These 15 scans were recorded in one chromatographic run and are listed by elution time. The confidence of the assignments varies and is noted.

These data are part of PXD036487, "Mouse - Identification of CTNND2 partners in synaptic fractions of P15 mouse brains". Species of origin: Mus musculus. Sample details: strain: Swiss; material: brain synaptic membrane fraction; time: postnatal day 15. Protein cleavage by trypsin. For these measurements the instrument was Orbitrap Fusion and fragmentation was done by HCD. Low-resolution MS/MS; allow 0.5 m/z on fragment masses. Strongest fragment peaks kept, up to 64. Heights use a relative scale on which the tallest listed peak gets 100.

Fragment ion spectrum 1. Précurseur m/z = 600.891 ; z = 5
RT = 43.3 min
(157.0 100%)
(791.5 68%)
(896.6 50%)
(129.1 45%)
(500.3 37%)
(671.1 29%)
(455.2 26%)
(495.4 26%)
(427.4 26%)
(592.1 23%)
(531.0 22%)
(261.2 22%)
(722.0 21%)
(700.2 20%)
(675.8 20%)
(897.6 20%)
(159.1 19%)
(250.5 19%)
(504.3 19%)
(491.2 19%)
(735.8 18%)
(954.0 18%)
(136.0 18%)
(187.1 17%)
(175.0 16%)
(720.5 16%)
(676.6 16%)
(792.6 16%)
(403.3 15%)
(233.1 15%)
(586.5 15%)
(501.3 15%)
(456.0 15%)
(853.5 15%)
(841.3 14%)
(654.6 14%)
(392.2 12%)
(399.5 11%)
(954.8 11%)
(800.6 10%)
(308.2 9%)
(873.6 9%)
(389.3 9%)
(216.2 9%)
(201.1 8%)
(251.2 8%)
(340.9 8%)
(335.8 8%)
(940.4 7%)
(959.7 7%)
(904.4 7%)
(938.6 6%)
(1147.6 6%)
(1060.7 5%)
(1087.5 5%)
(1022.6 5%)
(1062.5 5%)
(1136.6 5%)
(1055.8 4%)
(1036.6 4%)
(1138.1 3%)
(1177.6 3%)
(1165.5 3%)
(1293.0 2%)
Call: not identified

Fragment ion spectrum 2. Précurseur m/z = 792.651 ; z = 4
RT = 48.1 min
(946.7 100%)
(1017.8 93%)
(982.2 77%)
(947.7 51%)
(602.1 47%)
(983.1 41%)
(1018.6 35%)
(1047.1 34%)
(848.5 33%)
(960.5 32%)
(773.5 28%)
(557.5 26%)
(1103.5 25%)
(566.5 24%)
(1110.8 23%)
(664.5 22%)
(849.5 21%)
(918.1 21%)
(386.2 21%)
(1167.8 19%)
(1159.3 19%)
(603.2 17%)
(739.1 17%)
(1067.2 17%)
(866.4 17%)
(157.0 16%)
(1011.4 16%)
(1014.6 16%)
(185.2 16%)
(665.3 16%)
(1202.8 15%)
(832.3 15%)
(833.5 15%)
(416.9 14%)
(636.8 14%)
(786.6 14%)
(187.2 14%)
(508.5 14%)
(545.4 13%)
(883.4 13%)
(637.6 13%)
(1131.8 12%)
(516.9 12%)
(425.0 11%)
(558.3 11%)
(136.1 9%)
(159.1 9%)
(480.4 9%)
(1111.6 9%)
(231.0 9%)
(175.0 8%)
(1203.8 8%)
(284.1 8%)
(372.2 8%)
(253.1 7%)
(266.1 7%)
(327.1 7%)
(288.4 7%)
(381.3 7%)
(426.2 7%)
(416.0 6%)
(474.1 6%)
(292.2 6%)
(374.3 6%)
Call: LRPLPSPSPSVAAGCSESRGAALGATESEGPGR as its M+3 isotope
Certainty: confident, 99%
Explained intensity: 56%
Bonds covered: 16 of 32
Source protein: Potassium/sodium hyperpolarization-activated cyclic nucleotide-gated channel 4 (Hcn4, O70507)
Organism: Mus musculus
Peak labels:
y1-H2O	157.0
y1	175.0
b2-NH3	253.1
b7^2	381.3
y4	386.2
y8^2	416.9
b8^2	425.0
b4	480.4
b10^2	516.9
b11^2	566.5
y6 or b12^2	602.1
b6	664.5
y8	832.3
b8	848.5
b8 M+1	849.5
y18^2	866.4
y19^2	918.1
y20^2	946.7
y10	960.5
y21^2	982.2
b21^2	1011.4
b10-H2O	1014.6
y22^2	1017.8
y23^2	1067.2
y24^2	1110.8
b11 or b24^2	1131.8
y25^2	1159.3
b12 or y26^2	1202.8

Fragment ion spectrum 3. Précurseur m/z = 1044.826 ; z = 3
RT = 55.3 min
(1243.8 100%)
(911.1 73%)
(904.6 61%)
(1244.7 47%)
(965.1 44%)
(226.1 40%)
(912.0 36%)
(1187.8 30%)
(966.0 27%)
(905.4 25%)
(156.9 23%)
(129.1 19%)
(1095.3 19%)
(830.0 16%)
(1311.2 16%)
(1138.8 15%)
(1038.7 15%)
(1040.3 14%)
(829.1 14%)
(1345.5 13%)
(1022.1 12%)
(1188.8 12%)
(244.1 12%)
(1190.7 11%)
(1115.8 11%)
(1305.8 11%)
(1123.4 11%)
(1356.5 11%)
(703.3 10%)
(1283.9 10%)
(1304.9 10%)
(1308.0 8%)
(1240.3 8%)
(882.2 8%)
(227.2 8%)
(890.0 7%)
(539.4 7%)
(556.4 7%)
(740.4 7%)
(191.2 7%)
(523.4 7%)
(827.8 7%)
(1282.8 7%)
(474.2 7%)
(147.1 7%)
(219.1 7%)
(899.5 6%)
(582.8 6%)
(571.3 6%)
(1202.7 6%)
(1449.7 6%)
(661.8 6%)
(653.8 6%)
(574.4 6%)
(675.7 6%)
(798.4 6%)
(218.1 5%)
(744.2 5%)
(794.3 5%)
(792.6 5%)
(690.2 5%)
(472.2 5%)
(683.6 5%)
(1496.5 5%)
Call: SMSDPKPLSPTADESSRAPFQYSEGFTAK as its M+1 isotope
Certainty: confident, 99%
Explained intensity: 37%
Bonds covered: 13 of 28
Source protein: Protein piccolo (Pclo, Q9QYX7)
Organism: Mus musculus
Peak labels:
y1-H2O	129.1
y1	147.1
a2	191.2
y2	218.1
b2	219.1
b9^2	472.2
y5	523.4
b11^2	571.3
b21^3	744.2
y25^3	904.6
prec-H2O^3	1038.7
b10	1040.3
y20^2	1095.3
b21^2	1115.8
b11-H2O	1123.4
y21^2	1138.8
y23^2	1243.8
b24^2	1304.9
y24^2	1308.0
y12	1345.5
y25^2	1356.5

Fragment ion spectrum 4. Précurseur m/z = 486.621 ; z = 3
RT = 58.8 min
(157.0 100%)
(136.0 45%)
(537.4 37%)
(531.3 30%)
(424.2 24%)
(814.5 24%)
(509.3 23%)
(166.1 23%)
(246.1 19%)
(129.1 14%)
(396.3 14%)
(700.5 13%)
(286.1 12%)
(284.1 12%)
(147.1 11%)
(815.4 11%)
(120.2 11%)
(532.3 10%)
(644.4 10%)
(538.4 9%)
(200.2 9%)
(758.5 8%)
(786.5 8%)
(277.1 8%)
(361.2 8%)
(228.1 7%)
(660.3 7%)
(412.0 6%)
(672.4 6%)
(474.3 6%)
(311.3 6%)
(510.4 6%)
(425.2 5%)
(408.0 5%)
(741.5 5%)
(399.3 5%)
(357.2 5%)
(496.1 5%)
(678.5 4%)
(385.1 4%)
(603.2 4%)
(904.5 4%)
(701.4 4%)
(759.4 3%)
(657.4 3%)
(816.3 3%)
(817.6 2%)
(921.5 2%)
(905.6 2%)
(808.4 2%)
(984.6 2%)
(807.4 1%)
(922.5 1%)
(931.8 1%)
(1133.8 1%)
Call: RPGLIYNIGIDVK
Certainty: confident, 99%
Explained intensity: 56%
Bonds covered: 10 of 12
Source protein: Vacuolar protein sorting 13D (Vps13d, B1ART2)
Organism: Mus musculus
Peak labels:
a1 or y1-H2O	129.1
immonium Y	136.0
y1	147.1
y2-H2O	228.1
y2	246.1
b3	311.3
y3	361.2
a4	396.3
b4	424.2
b4 M+1	425.2
y4	474.3
y5	531.3
y5 M+1	532.3
b5	537.4
b5 M+1	538.4
y6	644.4
b6	700.5
b6 M+1	701.4
y7-NH3	741.5
y7	758.5
y7 M+1	759.4
a7	786.5
b7	814.5
b7 M+1	815.4
y8-NH3	904.5
y8-NH3 M+1	905.6
y8	921.5
y8 M+1	922.5
b9	984.6

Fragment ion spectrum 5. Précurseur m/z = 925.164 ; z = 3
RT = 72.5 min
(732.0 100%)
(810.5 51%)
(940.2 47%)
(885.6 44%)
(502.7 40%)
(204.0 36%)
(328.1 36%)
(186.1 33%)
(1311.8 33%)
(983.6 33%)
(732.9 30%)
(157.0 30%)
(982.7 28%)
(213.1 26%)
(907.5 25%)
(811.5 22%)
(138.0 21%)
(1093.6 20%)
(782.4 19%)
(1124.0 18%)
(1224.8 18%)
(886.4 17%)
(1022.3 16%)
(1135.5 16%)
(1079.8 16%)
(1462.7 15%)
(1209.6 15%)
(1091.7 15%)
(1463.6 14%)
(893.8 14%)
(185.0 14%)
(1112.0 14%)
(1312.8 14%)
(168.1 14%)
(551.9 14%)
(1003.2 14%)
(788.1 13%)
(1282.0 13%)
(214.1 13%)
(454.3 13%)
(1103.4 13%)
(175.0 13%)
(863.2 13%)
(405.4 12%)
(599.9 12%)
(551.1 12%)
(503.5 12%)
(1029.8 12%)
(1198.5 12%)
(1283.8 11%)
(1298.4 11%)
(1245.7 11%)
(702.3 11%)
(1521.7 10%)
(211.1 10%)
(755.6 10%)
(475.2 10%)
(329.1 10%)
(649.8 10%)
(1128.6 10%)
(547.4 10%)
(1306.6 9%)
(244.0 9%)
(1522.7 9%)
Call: ITR[+14.0157]GSAPLPPPPLPPAAFGAYSGGAGPSR
Certainty: doubtful, 30%
Peak labels:
y1	175.0
b9^2	454.3
b10^2	502.7
y16^2	732.0
b8	810.5
b8 M+1	811.5
y19^2	885.6
b9	907.5
y21^2	982.7
a13	1283.8
b13	1311.8
b13 M+1	1312.8
y16	1462.7
y16 M+1	1463.6

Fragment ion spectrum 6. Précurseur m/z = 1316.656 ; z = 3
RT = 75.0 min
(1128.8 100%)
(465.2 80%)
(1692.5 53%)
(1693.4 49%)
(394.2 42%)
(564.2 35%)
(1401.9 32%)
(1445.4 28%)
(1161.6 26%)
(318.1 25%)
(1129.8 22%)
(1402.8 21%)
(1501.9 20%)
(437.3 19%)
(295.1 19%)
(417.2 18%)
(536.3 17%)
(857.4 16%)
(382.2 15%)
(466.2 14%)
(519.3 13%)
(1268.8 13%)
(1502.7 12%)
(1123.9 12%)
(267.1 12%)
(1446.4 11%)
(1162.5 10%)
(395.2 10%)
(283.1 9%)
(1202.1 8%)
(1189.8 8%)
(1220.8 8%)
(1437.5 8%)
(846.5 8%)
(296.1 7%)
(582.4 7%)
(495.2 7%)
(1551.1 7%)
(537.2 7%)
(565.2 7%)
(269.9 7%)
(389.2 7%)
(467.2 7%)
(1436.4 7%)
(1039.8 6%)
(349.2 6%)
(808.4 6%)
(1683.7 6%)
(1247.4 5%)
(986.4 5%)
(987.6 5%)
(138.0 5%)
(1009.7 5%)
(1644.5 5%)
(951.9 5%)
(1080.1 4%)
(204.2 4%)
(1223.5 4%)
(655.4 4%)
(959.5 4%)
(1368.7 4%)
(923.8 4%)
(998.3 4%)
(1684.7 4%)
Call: FFVAVPGQVISPQSSSGGADLTADKAGSSAQEPSSQTPLK as its M+1 isotope
Certainty: leaning, 75%
Not ruled out: FFVAVPGQ[+0.9840]VISPQSSSGGADLTADKAGSSAQEPSSQTPLK [doubtful, 5%]; FFVAVPGQVISPQ[+0.9840]SSSGGADLTADKAGSSAQEPSSQTPLK [doubtful, 5%]
Source protein: C-Jun-amino-terminal kinase-interacting protein 4 (Spag9, Q58A65)
Organism: Mus musculus
Peak labels for the first candidate:
a2	267.1
b2	295.1
b3	394.2
b3 M+1	395.2
a4	437.3
b4	465.2
b4 M+1	466.2
a5	536.3
b5	564.2
b5 M+1	565.2
y6-H2O	655.4
y16^2	808.4
b8	846.5
y8	857.4
y19^2	951.9
y9	986.4
y35^3	1128.8
y36^3	1161.6
y25^2	1202.1
y29^2	1401.9
y30^2	1445.4
y31^2	1501.9
y32^2	1551.1
y35^2	1692.5

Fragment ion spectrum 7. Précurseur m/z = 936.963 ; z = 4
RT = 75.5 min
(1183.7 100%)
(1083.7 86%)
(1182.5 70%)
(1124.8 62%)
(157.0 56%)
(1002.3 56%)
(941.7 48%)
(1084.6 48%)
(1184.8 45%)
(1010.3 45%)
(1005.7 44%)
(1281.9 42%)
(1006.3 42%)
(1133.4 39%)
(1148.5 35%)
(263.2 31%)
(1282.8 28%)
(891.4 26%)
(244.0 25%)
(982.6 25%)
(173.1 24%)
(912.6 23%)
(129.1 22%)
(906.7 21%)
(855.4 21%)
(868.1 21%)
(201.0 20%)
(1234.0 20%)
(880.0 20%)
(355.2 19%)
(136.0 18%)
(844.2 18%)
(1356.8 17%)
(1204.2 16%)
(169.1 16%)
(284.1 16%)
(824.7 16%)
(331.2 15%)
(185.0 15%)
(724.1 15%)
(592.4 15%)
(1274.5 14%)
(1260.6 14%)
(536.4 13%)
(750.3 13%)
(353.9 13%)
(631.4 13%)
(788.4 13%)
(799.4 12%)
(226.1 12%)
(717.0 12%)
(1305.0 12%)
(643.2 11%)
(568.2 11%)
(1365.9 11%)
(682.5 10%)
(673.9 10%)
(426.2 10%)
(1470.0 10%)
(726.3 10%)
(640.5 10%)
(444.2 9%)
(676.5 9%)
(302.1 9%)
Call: SLTAAFYGDKQPVTVGVQFSSDVSRSDEN[+0.9840]VLDSPK
Certainty: tentative, 60%
Not ruled out: SLTAAFYGDKQPVTVGVQFSSDVSRSDENVLDSPK as its M+1 isotope [doubtful, 15%]; SLTAAFYGDKQPVTVGVQ[+0.9840]FSSDVSRSDENVLDSPK [doubtful, 10%]
Peak labels for the first candidate:
y1-H2O	129.1
immonium Y	136.0
a2	173.1
b2	201.0
y2	244.0
b3-H2O	284.1
b3	302.1
y3	331.2
b4-H2O	355.2
b5-H2O	426.2
b5	444.2
b12^2	640.5
y13^2	724.1
a7	726.3
y24^3	855.4
b17^2	868.1
y17^2	941.7
b19^2	1005.7
y18^2	1006.3
b21-H2O^2 or y20^2	1083.7
y21-H2O^2 or y31^3	1124.8
y21^2	1133.4
y32^3	1148.5
b11 or y33^3	1182.5
y22^2	1183.7
y23^2 or b24-H2O^2	1234.0
y11	1260.6
y24^2	1281.9

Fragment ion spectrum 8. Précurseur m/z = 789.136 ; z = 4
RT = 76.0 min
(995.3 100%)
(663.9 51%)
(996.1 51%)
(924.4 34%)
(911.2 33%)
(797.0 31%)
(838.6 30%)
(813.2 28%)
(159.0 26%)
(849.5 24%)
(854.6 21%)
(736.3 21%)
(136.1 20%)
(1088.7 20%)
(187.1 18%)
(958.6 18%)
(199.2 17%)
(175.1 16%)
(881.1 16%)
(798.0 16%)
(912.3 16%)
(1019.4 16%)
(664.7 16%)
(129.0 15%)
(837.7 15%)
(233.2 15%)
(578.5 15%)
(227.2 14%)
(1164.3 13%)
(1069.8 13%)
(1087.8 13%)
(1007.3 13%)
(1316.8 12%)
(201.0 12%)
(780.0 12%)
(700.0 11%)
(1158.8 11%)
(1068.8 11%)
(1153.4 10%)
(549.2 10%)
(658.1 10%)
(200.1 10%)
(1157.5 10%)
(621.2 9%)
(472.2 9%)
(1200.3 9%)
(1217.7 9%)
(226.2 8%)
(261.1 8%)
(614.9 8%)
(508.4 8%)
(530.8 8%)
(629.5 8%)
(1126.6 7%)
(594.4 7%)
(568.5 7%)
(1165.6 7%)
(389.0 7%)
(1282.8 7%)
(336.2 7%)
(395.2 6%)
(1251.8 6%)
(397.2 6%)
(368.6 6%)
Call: AAHDLLDIEGEPALDCRPIQETTDSISSR as its M+1 isotope
Certainty: confident, 99%
Explained intensity: 34%
Bonds covered: 11 of 28
Source protein: Microtubule-actin cross-linking factor 1, isoforms 1/2/3/4 (Macf1, Q9QXZ0)
Organism: Mus musculus
Peak labels:
y1	175.1
b7^2	368.6
b4	395.2
b5	508.4
y5	549.2
b6	621.2
y18^3	663.9
b7	736.3
y14^2	797.0
b8	849.5
y15^2	854.6
y16^2	911.2
y18^2 or y9	995.3
b11	1164.3

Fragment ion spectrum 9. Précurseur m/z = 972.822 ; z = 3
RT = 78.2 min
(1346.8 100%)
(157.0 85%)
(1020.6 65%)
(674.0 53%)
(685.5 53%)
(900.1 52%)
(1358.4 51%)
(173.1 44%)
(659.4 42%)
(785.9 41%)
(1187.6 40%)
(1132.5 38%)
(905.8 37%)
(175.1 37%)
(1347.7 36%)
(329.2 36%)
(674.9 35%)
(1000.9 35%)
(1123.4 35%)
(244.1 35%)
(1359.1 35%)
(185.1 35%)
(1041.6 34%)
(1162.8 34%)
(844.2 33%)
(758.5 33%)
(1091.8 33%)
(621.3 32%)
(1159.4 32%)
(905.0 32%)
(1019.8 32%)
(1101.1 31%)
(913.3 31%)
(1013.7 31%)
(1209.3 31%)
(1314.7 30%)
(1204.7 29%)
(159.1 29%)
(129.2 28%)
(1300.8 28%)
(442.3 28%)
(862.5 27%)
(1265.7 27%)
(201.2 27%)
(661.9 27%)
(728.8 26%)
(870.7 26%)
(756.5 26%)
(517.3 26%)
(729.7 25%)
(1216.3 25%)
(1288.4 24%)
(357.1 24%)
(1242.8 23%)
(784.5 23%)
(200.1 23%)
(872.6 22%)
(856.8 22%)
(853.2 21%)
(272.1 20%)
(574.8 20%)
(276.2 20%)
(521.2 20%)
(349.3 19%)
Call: AEPSNSEASRVLAEQPSAADFVAATLQR as its M+1 isotope
Certainty: fairly confident, 95%
Explained intensity: 36%
Bonds covered: 12 of 27
Source protein: Rho GTPase-activating protein 32 (Arhgap32, Q811P8)
Organism: Mus musculus
Peak labels:
a2	173.1
y1	175.1
b2	201.2
y4	517.3
b12^2	621.3
y6	659.4
y13^2	674.0
y7	758.5
b15^2	785.9
b18^2	913.3
y9	1020.6
y10	1091.8
y21^2	1101.1
y11	1162.8
y23^2	1209.3
y25-H2O^2	1300.8
y13	1346.8
y13 M+1	1347.7
y26^2	1358.4

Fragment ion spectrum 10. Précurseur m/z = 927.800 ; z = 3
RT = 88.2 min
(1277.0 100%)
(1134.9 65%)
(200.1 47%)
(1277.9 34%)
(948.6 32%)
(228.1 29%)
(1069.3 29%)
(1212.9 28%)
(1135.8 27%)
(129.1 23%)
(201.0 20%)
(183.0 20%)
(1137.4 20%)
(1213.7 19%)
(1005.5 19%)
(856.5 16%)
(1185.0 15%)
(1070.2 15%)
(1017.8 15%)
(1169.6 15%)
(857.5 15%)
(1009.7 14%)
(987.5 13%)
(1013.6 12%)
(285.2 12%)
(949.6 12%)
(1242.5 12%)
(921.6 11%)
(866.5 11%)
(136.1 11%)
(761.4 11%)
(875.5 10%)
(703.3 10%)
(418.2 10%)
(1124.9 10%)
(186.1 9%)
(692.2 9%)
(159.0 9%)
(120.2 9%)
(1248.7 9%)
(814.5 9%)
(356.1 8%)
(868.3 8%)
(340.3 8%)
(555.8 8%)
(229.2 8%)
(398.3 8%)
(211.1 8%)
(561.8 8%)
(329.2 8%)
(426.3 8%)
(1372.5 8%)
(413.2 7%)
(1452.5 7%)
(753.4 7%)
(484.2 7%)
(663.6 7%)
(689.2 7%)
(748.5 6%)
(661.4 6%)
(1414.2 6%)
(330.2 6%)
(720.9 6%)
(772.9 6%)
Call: NIGAGVMQIAISQDNRLFSCGADGTLK as its M+2 isotope
Certainty: tentative, 50%
Not ruled out: NIGAGVMQIAISQDN[+0.9840]RLFSCGADGTLK as its M+1 isotope [tentative, 40%]; NIGAGVMQIAISQ[+0.9840]DNRLFSCGADGTLK as its M+1 isotope [doubtful, 10%]
Source protein: DmX-like protein 2 (Dmxl2, Q8BPN8)
Organism: Mus musculus
Peak labels for the first candidate:
immonium F	120.2
y1-H2O	129.1
a2	200.1
b2-NH3	211.1
b2	228.1
b3	285.2
b4	356.1
b5	413.2
y4	418.2
y9^2	426.3
y7	661.4
b8-H2O	753.4
y16^2	856.5
b9-H2O	866.5
y18^2	948.6
y19^2	1005.5
y20^2	1069.3
y21^2	1134.9
y23^2	1212.9
y25^2	1277.0

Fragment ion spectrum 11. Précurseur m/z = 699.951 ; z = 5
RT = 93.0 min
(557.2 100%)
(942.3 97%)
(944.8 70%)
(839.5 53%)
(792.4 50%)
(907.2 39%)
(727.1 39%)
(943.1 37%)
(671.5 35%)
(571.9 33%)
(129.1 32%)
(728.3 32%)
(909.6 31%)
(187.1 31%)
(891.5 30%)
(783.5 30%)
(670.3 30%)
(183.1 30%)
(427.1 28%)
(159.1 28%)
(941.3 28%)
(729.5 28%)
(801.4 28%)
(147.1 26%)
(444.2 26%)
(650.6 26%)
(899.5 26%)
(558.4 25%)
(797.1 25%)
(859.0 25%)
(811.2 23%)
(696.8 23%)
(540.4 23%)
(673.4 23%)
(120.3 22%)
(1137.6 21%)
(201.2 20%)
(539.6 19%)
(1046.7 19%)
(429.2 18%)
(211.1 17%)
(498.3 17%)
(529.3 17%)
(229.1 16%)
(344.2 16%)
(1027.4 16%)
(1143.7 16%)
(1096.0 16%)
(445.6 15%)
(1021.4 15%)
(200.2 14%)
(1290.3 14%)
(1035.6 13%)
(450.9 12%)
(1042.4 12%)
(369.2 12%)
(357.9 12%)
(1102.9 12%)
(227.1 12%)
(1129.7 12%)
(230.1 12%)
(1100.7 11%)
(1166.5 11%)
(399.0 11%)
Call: KGGSNLIPLEGRDDMLDVETDAYIHCVSAFVK as its M+3 isotope
Certainty: fairly confident, 90%
Explained intensity: 27%
Bonds covered: 8 of 31
Source protein: Exocyst complex component 7 (Exoc7, O35250)
Organism: Mus musculus
Peak labels:
y1-H2O	129.1
y1	147.1
y2-NH3	229.1
b5-NH3	427.1
b5	444.2
a6	529.3
b6	557.2
b6 M+1	558.4
b7	670.3
b14^2	727.1
b15^2	792.4
y24^3	909.6
y18^2	1021.4
y10	1166.5

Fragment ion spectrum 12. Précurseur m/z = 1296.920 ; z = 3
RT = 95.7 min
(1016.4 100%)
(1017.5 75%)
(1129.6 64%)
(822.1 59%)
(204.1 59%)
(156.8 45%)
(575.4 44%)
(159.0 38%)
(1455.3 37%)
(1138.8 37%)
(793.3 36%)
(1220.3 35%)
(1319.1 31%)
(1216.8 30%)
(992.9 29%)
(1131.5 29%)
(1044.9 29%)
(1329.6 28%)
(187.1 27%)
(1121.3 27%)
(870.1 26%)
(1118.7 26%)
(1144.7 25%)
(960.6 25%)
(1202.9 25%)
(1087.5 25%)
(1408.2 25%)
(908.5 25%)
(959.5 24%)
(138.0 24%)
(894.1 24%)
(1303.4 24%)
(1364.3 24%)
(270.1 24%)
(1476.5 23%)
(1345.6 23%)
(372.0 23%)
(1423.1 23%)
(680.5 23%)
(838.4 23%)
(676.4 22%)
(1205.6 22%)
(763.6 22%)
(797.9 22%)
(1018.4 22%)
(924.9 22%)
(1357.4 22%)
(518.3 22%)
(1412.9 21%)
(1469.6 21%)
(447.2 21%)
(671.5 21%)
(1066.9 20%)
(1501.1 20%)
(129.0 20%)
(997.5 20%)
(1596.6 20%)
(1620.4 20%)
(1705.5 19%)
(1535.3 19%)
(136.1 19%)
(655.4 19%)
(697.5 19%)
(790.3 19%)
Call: FRFQTIDGDWENSVSWTEDESGATIGPWTGAANDK as its M+1 isotope
Certainty: fairly confident, 90%
Explained intensity: 31%
Bonds covered: 13 of 34
Source protein: Armadillo repeat containing, X-linked 4 (Armcx4, E9PWM3)
Organism: Mus musculus
Peak labels:
immonium W	159.0
y4	447.2
y5	518.3
y6	575.4
y7	676.4
b5	680.5
b6	793.3
b7	908.5
y9	959.5
y19^2	960.6
y10	1016.4
y10 M+1	1017.5
y11	1129.6
b23^2	1329.6
b13	1596.6

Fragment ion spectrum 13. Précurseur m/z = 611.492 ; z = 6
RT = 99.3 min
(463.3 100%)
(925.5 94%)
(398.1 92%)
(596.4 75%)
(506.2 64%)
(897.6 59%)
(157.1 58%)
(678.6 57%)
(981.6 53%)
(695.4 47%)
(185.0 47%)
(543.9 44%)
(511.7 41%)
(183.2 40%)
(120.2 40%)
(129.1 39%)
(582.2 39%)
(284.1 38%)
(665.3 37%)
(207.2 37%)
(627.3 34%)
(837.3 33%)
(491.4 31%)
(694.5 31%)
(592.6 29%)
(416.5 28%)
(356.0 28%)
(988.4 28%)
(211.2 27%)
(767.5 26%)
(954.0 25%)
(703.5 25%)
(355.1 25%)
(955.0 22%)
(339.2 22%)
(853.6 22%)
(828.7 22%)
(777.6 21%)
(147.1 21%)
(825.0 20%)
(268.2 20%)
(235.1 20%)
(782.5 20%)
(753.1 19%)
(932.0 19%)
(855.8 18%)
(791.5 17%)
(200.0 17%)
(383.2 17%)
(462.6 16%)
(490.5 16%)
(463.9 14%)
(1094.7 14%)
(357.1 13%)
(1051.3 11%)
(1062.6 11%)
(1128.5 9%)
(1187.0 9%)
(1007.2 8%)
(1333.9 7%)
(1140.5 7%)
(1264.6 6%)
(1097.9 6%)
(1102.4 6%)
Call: QVIREDLGKEIHDLFLSFDDTPLGAASLAQVHK as its M+1 isotope
Certainty: confident, 99%
Explained intensity: 33%
Bonds covered: 15 of 32
Source protein: AarF domain-containing protein kinase 1 (Adck1, Q9D0L4)
Organism: Mus musculus
Peak labels:
immonium F	120.2
y1-H2O	129.1
y1	147.1
y2	284.1
y3	383.2
y10^2	491.4
y5	582.2
y12^2	596.4
y6	695.4
b13^2	767.5
y7	782.5
b20^3	791.5
b21^3	825.0
y8	853.6
b15^2	897.6
b16^2	954.0
y10	981.6
y28-H2O^3	1007.2
b18-NH3^2 or b18-H2O^2	1062.6
y11	1094.7
y30-H2O^3	1102.4
b19^2	1128.5
b11-NH3	1264.6

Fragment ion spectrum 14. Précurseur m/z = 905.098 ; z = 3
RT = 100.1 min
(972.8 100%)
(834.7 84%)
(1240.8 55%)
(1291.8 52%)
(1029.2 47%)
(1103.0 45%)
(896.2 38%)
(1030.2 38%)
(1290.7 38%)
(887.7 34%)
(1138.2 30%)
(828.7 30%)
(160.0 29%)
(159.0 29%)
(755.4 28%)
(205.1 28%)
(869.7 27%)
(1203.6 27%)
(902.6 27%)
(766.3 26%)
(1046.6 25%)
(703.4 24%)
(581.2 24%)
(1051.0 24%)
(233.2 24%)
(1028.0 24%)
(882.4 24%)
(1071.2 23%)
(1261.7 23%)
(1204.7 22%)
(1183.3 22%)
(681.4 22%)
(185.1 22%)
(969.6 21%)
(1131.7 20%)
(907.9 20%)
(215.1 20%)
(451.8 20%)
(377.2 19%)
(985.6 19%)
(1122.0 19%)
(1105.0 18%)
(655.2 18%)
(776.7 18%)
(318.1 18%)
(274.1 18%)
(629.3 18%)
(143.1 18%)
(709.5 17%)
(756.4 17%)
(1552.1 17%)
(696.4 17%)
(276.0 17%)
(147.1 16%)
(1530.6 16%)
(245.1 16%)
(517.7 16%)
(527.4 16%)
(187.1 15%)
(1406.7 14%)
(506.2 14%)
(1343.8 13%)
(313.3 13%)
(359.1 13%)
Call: MTCGDFIGNLEGLNDGGDFPRELLK as its M+2 isotope
Certainty: tentative, 60%
Not ruled out: MTCGDFIGNLEGLN[+0.9840]DGGDFPRELLK as its M+1 isotope [doubtful, 20%]; MTCGDFIGN[+0.9840]LEGLNDGGDFPRELLK as its M+1 isotope [doubtful, 5%]
Source protein: PH and SEC7 domain-containing protein 1 (Psd, Q5DTT2)
Organism: Mus musculus
Peak labels for the first candidate:
y1	147.1
y3^2	187.1
a2	205.1
b2-H2O	215.1
b2	233.2
b3-H2O	318.1
y7^2	451.8
b6	655.2
y6	755.4
y6 M+1	756.4
y14^2	766.3
b18-H2O^2	896.2
y7	902.6
y18^2	972.8
y19^2	1029.2
y20^2	1103.0
y10	1131.7
y24^2	1290.7
y14	1530.6

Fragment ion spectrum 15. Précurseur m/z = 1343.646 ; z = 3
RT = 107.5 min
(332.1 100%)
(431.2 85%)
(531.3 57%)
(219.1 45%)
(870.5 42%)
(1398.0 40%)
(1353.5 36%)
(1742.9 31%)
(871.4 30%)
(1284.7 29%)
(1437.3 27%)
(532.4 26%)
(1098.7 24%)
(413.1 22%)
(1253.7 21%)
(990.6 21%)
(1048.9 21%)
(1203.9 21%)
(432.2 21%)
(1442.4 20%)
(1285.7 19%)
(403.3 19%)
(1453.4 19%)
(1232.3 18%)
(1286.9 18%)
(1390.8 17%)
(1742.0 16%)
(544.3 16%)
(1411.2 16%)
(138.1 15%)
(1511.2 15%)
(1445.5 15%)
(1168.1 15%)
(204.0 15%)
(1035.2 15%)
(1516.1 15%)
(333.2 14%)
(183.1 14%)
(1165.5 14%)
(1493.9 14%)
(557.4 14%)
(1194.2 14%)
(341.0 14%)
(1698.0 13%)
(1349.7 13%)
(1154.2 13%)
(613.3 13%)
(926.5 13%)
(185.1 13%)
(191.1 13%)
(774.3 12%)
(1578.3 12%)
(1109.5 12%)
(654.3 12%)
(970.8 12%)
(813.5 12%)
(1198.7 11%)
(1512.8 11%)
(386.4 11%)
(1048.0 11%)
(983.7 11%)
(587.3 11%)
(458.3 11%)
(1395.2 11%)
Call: SMLVISGGEGYIDFRMGDEGGESELLGEDLPLEPSVTK as its M+2 isotope
Certainty: fairly confident, 90%
Explained intensity: 49%
Bonds covered: 12 of 37
Source protein: C-Jun-amino-terminal kinase-interacting protein 4 (Spag9, Q58A65)
Organism: Mus musculus
Peak labels:
a2	191.1
b2	219.1
b3	332.1
b4	431.2
b4 M+1	432.2
y5	531.3
y5 M+1	532.4
b5	544.3
b6-H2O	613.3
b15^2	813.5
y8	870.5
y8 M+1	871.4
y9	983.7
b20-H2O^2	1048.9
y10	1098.7
y12	1284.7
y12 M+1	1285.7
y25^2	1353.5
y13	1398.0
y14-NH3	1493.9